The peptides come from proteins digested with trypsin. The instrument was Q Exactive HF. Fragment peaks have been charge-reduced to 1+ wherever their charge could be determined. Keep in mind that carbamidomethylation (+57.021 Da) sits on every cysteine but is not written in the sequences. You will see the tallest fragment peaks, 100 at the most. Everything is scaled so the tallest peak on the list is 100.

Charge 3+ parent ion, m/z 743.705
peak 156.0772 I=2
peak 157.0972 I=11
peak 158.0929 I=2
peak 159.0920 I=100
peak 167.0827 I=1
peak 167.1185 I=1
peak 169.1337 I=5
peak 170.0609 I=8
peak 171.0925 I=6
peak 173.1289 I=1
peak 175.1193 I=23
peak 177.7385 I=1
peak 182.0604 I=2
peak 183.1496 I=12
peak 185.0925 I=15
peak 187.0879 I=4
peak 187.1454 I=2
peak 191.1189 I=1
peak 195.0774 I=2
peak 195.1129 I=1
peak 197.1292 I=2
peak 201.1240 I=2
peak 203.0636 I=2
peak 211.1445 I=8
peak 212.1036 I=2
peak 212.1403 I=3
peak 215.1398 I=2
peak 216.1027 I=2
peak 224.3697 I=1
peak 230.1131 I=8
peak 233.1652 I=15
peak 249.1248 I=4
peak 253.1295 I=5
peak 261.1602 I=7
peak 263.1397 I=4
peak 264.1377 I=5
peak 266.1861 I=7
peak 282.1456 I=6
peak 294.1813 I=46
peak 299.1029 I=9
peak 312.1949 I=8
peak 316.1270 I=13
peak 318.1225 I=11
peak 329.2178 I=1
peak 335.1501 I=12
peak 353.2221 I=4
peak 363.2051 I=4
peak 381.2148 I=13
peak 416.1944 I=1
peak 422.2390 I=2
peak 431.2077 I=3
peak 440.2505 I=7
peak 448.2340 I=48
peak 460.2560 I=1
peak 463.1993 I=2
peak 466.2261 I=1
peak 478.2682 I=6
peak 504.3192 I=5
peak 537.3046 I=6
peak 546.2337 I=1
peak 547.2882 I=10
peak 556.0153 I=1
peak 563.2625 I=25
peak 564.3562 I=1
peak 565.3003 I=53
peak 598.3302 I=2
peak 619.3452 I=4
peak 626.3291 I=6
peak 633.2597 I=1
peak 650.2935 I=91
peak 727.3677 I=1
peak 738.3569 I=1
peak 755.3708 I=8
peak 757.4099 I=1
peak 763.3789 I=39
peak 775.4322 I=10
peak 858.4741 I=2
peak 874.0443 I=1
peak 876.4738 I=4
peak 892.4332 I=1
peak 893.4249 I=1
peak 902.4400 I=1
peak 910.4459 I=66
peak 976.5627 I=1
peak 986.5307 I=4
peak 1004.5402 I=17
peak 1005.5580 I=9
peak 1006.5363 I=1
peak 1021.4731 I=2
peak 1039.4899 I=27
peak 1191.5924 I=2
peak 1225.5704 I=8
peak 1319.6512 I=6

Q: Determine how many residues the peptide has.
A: It contains 19 residues.

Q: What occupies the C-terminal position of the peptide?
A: That is arginine (R).

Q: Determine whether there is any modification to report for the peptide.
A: No, none.

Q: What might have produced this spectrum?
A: SPSPPVPLTQWEFLSDLCR
Certainty: 99%
Competing matches: none in contention

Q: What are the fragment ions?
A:
y1: 175.1193
y2: 335.1501
y3: 448.2340
y4: 563.2625
y5: 650.2935
y6: 763.3789
y7: 910.4459
y8: 1039.4899
y9: 1225.5704
b2: 185.0925
b5: 466.2261
b6: 565.3003
b8: 775.4322
b10: 1004.5402
y1-NH3: 158.0929
y2-NH3: 318.1225
y3-NH3: 431.2077
y4-NH3: 546.2337
y7-H2O: 892.4332
y7-NH3: 893.4249
y8-H2O: 1021.4731
b2-H2O: 167.0827
b6-H2O: 547.2882
b9-H2O: 858.4741
b10-H2O: 986.5307
a2: 157.0972
a6: 537.3046
int. PP-CO: 167.1185
int. PV-CO: 169.1337
int. LS-CO: 173.1289
int. PL-CO: 183.1496
int. LT-CO: 187.1454
int. PP: 195.1129
int. PV: 197.1292
int. LS: 201.1240
int. PL: 211.1445
int. TQ-H2O: 212.1036
int. LT: 215.1398
int. TQ: 230.1131
int. FL-CO: 233.1652
int. FL: 261.1602
int. PSP: 282.1456
int. PPV: 294.1813
int. PLT: 312.1949
int. WE: 316.1270
int. SPPV: 381.2148
int. TQW: 416.1944
int. PLTQ: 440.2505
int. WEF: 463.1993
int. PSPPV: 478.2682
int. PPVPL: 504.3192
int. PLTQW: 626.3291
int. PLTQWE: 755.3708
immonium W: 159.0920

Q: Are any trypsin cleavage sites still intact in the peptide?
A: None.